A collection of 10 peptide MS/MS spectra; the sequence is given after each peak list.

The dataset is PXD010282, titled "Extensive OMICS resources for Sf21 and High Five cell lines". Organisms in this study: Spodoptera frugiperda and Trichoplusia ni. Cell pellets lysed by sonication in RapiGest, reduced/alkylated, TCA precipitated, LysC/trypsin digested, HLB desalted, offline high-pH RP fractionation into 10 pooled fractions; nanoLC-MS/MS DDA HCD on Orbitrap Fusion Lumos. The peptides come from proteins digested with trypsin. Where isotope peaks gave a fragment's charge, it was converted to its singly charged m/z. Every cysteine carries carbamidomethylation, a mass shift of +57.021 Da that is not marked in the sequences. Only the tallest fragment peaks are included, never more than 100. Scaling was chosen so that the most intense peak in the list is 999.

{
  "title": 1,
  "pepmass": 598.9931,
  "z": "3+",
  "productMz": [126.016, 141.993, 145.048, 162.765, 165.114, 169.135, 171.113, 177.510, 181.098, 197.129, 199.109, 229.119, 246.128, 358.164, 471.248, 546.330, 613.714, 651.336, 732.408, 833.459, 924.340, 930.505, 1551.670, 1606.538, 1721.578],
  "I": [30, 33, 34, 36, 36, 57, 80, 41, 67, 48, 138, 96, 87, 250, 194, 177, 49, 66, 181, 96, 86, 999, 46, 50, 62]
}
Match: LDEIPTPVPTWGLQTK
Probability: 90%
Runners-up: n/a
Monoisotopic mass: 1793.9564 Da
Peaks accounted for: 930.51 is y8, 358.16 is b3, 471.25 is b4, 732.41 is y6, 546.33 is y5, 199.11 is internal-PT, 229.12 is b2, 833.46 is y7, 171.11 is internal-GL, 181.10 is internal-PT-H2O, 651.34 is b6-H2O, 169.14 is internal-PV-CO, 197.13 is internal-PV

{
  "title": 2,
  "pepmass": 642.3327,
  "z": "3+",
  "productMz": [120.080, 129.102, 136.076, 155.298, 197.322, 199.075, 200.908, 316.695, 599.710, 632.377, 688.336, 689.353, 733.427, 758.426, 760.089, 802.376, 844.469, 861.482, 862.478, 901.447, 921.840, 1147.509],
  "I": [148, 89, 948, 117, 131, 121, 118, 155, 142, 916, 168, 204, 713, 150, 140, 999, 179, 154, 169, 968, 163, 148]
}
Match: KGEMIENVYQTPFGALK
Probability: 90%
Runners-up: n/a
Monoisotopic mass: 1923.9764 Da | Species: Trichoplusia ni
Peaks accounted for: 802.38 is b7, 901.45 is b8, 136.08 is Y immonium, 632.38 is y6, 733.43 is y7, 862.48 is y8 isotope, 688.34 is b6, 316.70 is y6++, 861.48 is y8, 120.08 is F immonium, 129.10 is y1-H2O

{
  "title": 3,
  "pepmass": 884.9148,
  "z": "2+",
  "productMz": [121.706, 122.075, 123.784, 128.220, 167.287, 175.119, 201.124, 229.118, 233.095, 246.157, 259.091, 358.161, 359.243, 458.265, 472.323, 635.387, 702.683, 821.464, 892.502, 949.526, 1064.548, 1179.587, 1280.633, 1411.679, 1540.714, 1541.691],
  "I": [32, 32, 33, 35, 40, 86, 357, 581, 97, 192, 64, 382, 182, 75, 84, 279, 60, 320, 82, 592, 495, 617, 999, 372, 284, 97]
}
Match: VEEMTDDGAWYLIAR
Probability: 99%
Runners-up: n/a
Monoisotopic mass: 1767.8138 Da | Species: Trichoplusia ni
Peaks accounted for: 1280.63 is y11, 1179.59 is y10, 949.53 is y8, 229.12 is b2, 1064.55 is y9, 358.16 is b3, 1411.68 is y12, 201.12 is a2, 821.46 is y6, 1540.71 is y13, 635.39 is y5, 246.16 is y2, 359.24 is y3, 233.10 is internal-MT, 175.12 is y1, 472.32 is y4, 892.50 is y7, 259.09 is internal-EE

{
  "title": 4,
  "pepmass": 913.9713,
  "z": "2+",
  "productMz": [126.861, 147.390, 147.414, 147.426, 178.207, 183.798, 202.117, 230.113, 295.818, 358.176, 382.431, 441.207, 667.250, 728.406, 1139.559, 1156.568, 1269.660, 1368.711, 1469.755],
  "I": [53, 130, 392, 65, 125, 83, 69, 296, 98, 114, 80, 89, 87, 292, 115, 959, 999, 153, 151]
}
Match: TQQTVIGADGQPISQQR
Probability: 90%
Runners-up: n/a
Monoisotopic mass: 1825.9282 Da
Peaks accounted for: 1269.66 is y12, 1156.57 is y11, 230.11 is b2, 728.41 is b7, 1368.71 is y13, 1469.76 is y14, 1139.56 is y11-NH3, 358.18 is b3, 441.21 is b4-H2O, 202.12 is a2

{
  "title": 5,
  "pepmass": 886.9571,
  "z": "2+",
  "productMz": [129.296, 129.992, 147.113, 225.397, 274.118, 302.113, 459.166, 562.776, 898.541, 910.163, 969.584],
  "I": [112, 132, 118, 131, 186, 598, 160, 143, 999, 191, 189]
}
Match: DWLSGMNAPPLLISMK
Probability: 90%
Runners-up: n/a
Monoisotopic mass: 1771.9001 Da | Species: Trichoplusia ni
Peaks accounted for: 898.54 is y8, 302.11 is b2, 969.58 is y9, 274.12 is a2, 147.11 is y1

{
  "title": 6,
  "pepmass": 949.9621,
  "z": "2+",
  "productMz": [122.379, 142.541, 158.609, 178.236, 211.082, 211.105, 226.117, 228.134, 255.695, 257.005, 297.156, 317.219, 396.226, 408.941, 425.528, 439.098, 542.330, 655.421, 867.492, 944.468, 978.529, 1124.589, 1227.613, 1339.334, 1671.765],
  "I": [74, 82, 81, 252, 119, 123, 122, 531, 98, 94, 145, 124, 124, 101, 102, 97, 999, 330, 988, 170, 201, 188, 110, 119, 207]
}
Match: VQATDEMEQPDLPQAVK
Probability: 90%
Runners-up: n/a
Monoisotopic mass: 1897.9091 Da | Species: Trichoplusia ni
Peaks accounted for: 542.33 is y5, 867.49 is y8, 228.13 is b2, 655.42 is y6, 1671.77 is y15, 978.53 is y9-NH3, 1124.59 is y10, 297.16 is internal-PQA, 317.22 is y3, 396.23 is internal-PQAV, 211.11 is b2-NH3, 226.12 is internal-QP

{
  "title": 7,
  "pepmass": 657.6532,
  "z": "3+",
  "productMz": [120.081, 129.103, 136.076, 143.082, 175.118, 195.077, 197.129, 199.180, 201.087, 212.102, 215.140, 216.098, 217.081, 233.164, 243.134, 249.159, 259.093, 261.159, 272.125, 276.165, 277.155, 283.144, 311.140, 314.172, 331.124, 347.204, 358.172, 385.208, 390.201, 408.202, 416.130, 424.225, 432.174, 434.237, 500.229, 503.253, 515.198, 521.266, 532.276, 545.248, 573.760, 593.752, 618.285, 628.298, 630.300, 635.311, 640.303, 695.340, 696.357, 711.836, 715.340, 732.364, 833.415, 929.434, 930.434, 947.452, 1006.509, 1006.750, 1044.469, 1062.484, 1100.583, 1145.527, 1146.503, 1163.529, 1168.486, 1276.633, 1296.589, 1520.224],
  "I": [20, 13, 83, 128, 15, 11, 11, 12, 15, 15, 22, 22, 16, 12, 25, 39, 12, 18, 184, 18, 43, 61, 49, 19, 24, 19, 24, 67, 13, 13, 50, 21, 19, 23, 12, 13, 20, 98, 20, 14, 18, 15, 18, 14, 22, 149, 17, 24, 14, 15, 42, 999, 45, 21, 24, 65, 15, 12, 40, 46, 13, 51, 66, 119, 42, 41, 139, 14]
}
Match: AAELFYLTDNTPNSSATR
Probability: 99%
Runners-up: n/a
Monoisotopic mass: 1969.9381 Da | Species: Trichoplusia ni
Peaks accounted for: 732.36 is y7, 272.13 is b3, 635.31 is y6, 143.08 is b2, 1163.53 is y11, 521.27 is y5, 136.08 is Y immonium, 385.21 is b4, 1146.50 is y11-NH3, 947.45 is y9, 283.14 is internal-FY-CO, 1145.53 is y11-H2O, 311.14 is internal-FY, 1062.48 is y10, 833.42 is y8, 277.16 is internal-YL, 715.34 is y7-NH3, 1044.47 is y10-H2O, 249.16 is internal-YL-CO, 243.13 is internal-EL, 930.43 is y9-NH3, 358.17 is y7-NH3++, 695.34 is b6, 331.12 is internal-TDN, 434.24 is y4, 630.30 is y12-NH3++, 215.14 is internal-LT, 216.10 is internal-NT, 424.23 is internal-LFY, 929.43 is y9-H2O, 120.08 is F immonium, 532.28 is b5, 314.17 is internal-AEL, 432.17 is internal-TDNT, 347.20 is y3, 276.17 is y2, 618.29 is y6-NH3, 573.76 is y11-NH3++, 261.16 is internal-LF, 217.08 is internal-TD, 212.10 is internal-PN, 201.09 is internal-AE, 711.84 is y13-NH3++, 175.12 is y1, 408.20 is y8-H2O++, 503.25 is y5-H2O, 390.20 is internal-ELF, 233.16 is internal-LF-CO, 197.13 is internal-LT-H2O

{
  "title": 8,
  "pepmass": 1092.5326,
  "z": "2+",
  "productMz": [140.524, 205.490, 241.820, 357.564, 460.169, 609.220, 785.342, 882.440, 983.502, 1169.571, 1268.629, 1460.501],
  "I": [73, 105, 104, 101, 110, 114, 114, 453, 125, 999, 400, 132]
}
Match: NSEELETLVWTPSHGLTDR
Probability: 90%
Runners-up: n/a
Monoisotopic mass: 2183.0495 Da | Species: Trichoplusia ni
Peaks accounted for: 1169.57 is y10, 882.44 is y8, 1268.63 is y11, 983.50 is y9, 785.34 is b7-H2O, 460.17 is b4

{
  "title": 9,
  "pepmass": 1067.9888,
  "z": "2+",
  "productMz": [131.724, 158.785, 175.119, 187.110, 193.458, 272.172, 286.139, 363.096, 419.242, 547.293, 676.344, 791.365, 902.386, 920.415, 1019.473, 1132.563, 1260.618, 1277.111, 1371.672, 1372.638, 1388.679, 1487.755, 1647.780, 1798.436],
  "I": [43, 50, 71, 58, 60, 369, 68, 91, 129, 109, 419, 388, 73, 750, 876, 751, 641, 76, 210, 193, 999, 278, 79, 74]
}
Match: ADVSDCVQQLVEDEQFPR
Probability: 99%
Runners-up: n/a
Monoisotopic mass: 2133.9637 Da | Species: Trichoplusia ni
Peaks accounted for: 1388.68 is y11, 1019.47 is y8, 1132.56 is y9, 920.42 is y7, 1260.62 is y10, 676.34 is y5, 791.37 is y6, 272.17 is y2, 1487.76 is y12, 1371.67 is y11-NH3, 419.24 is y3, 547.29 is y4, 363.10 is internal-SDC, 1647.78 is y13, 902.39 is y7-H2O, 175.12 is y1, 286.14 is b3, 187.11 is internal-VS

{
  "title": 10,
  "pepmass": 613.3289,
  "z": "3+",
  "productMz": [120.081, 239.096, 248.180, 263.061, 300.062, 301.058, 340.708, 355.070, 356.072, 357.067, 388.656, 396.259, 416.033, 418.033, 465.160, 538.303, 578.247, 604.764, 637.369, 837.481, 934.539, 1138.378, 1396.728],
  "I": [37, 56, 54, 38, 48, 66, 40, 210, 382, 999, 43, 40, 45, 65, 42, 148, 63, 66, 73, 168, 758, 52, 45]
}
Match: STM(ox)ELVNIPSIVSIYR
Probability: 90%
Runners-up: n/a
Monoisotopic mass: 1836.9655 Da | Species: Trichoplusia ni
Peaks accounted for: 934.54 is y8, 837.48 is y7, 538.30 is y4, 637.37 is y5, 578.25 is b5, 465.16 is b4